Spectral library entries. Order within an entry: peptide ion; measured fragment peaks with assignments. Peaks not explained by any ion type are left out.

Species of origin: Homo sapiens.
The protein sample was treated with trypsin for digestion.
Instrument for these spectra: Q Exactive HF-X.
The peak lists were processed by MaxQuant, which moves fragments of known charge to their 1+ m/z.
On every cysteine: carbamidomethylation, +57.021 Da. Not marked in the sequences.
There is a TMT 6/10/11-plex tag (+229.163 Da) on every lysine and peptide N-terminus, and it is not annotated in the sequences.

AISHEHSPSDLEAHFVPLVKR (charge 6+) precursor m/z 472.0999
110.071 100 Imm-H
120.081 30 Imm-F
175.119 12 y1+
201.123 9 int(IS)
209.103 9 int(AH)
230.170 36 cleaved tag
267.109 10 int(HE)
285.135 7 int(HF)
300.119 8 int(PSD)
301.207 20 b1+
414.291 17 b2+
501.324 19 b3+
638.383 19 b4+
767.425 35 b5+
824.557 11 y5-NH3+
841.582 99 y5+
876.489 41 a6+
904.484 38 b6+
940.651 37 y6+
973.506 22 b7-H2O+
991.516 28 b7+
1087.719 84 y7+
1224.778 56 y8+
1272.617 20 b10-H2O+
1290.628 27 b10+
1295.815 31 y9+
1406.847 11 y10-H2O+
1424.858 16 y10+
1514.747 7 b12-H2O+
1532.753 7 b12+
1740.000 11 y13+
ID confidence: firm

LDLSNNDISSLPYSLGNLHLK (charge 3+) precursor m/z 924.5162
110.071 15 Imm-H
136.076 7 Imm-Y
201.124 7 int(LS)
230.170 34 cleaved tag
233.129 11 int(PY-CO)
261.124 7 int(PY)
330.145 8 int(PYS-H2O)
343.254 7 b1+
348.155 10 int(PYS)
376.276 49 y1+
458.281 20 b2+
489.360 42 y2+
571.366 22 b3+
626.420 50 y3+
658.397 18 b4+
739.503 10 y4+
772.442 16 b5+
886.483 13 b6+
910.568 29 y6+
984.484 18 b7-NH3+
1001.511 100 b7+
1023.650 10 y7+
1110.685 14 y8+
1114.593 15 b8+
1183.615 8 b9-H2O+
1201.627 13 b9+
1270.646 23 b10-H2O+
1273.744 7 y9+
1288.660 13 b10+
1353.778 8 y10-NH3+
1370.801 60 y10+
1383.731 8 b11-H2O+
1401.741 12 b11+
ID confidence: firm

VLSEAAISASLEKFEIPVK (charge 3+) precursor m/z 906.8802
120.081 8 Imm-F
230.170 87 cleaved tag
301.243 22 a1+
329.238 40 b1+
376.276 49 y1+
442.323 19 b2+
529.355 13 b3+
572.397 100 y3+
658.398 16 b4+
685.481 24 y4+
729.435 23 b5+
800.472 34 b6+
814.525 10 y5+
913.557 18 b7+
961.593 14 y6+
1318.850 23 y7+
1447.894 7 y8+
1758.046 21 b13+
1806.078 22 y12+
1905.112 12 b14+
1919.161 7 y13+
1990.199 7 y14+
2006.161 10 a15+
2034.154 56 b15+
2061.239 8 y15+
2147.237 36 b16+
2390.398 14 y18+
ID confidence: firm

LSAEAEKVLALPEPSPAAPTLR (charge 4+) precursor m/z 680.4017
141.102 6 int(PA-CO)
157.097 10 int(PS-CO)
169.097 9 int(PA)
175.119 6 y1+
185.092 8 int(PS)
199.108 11 int(PT)
227.103 14 int(PE)
230.170 18 cleaved tag
240.134 6 int(PAA)
343.254 5 b1+
469.277 6 y4-NH3+
486.304 18 y4+
501.324 4 b3+
557.341 15 y5+
628.378 14 y6+
630.364 7 b4+
725.431 75 y7+
812.463 8 y8+
830.446 3 b6+
891.499 3 y9-H2O+
909.516 39 y9+
1135.611 10 y11+
1159.710 4 a7+
1187.705 53 b7+
1258.780 7 a8+
1286.773 50 b8+
1359.799 13 prec++
1371.864 6 a9+
1399.858 58 b9+
1442.901 7 a10+
1470.895 100 b10+
1555.984 10 a11+
1583.979 41 b11+
1810.074 11 b13+
ID confidence: firm